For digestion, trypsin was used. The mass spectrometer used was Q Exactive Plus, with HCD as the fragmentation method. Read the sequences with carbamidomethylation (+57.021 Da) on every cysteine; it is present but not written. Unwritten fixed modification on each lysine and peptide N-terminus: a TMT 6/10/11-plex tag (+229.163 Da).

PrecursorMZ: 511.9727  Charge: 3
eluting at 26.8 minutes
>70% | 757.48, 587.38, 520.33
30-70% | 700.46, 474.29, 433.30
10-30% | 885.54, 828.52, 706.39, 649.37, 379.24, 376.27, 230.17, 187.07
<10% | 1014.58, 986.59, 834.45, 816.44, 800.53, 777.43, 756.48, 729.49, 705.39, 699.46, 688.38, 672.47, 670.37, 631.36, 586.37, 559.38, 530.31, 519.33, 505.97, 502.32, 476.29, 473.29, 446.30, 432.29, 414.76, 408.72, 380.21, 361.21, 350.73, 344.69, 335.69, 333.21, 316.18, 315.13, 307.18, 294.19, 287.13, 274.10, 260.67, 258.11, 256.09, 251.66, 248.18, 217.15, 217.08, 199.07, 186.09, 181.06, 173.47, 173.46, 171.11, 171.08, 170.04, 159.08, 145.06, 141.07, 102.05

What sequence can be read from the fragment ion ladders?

Neutral mass 1532.896 Da (precursor m/z 511.9727, 3+).

y ladder, starting at 19.018 for water plus a proton, read from the C-terminus:
y1 376.27: +357.25 = K(+229.16)
y2 433.30: +57.03 = G
y3 520.33: +87.03 = S
y4 649.37: +129.04 = E
y5 706.39: +57.02 = G
y6 777.43: +71.04 = A
y7 834.45: +57.02 = G
Step from the last y ion to MH+: 699.45 = a stretch of undetermined residues

b-ion series, N-terminus onward, starting at 1.007 (a proton):
b1 361.21: +360.20 = M with the terminal +229.16
b2 474.29: +113.08 = L/I
b3 587.38: +113.09 = L/I
b4 700.46: +113.08 = L/I
b5 757.48: +57.02 = G
b6 828.52: +71.04 = A
b7 885.54: +57.02 = G
b8 1014.58: +129.04 = E
Whole peptide (MH+, less water) minus the last b ion: 501.31 = a stretch of undetermined residues

MLLLGAGESGK, calculated mass 1532.900 Da, is the peptide that was matched. Caveat: nothing in these steps tells L from I.

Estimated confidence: very strong
Fragment matches:
* 520.33 = y3
* 587.38 = b3
* 757.48 = b5
* 433.30 = y2
* 700.46 = b4
* 474.29 = b2
* 706.39 = y5
* 885.54 = b7
* 828.52 = b6
* 187.07 = int. GE
* 376.27 = y1
* 649.37 = y4
* 230.17 = tag ion
* 361.21 = b1
* 834.45 = y7
* 159.08 = int. GE-CO
* 688.38 = y5-H2O
* 800.53 = a6
* 260.67 = y3++
* 344.69 = y5-H2O++
* 102.05 = immonium E
* 631.36 = y4-H2O
* 186.09 = int. GAG
* 559.38 = a3
* 502.32 = y3-H2O
* 1014.58 = b8
* 199.07 = int. ES-H2O
* 446.30 = a2
* 505.97 = p-H2O+++
* 672.47 = a4
* 777.43 = y6
* 217.15 = y2++
* 816.44 = y7-H2O
* 274.10 = int. GES
* 258.11 = int. AGE
* 333.21 = a1
* 145.06 = int. SG
* 256.09 = int. GES-H2O
* 171.11 = int. LG
* 251.66 = y3-H2O++
* 986.59 = a8
* 408.72 = y7-H2O++
* 217.08 = int. ES
* 316.18 = y4-H2O++
* 315.13 = int. GAGE
* 380.21 = y6-H2O++
* 729.49 = a5